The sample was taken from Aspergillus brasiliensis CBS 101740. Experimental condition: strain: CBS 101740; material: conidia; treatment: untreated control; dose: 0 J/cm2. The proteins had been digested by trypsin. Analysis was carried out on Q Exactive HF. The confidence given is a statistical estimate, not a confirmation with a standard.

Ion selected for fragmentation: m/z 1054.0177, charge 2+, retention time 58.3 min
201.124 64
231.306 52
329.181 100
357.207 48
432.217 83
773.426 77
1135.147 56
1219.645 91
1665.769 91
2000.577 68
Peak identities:
329.181: b(3)
1219.645: y(11)
1665.769: y(15)
432.217: y(4)
773.426: y(7)
201.124: b(2)
Putative peptide: SIQLSDEDFEAVNKVAEGR [very likely]
Calculated mass: 2106.0229 Da | Mass error: -1.0 ppm | Intensity explained: 69% | Bonds covered: 6 of 18 | Taxon: Aspergillus brasiliensis | Observed mass: 2106.021 Da | Residues whose order the peaks leave open: S1-I2, S5-D8, F9-V12, N13-V15, A16-R19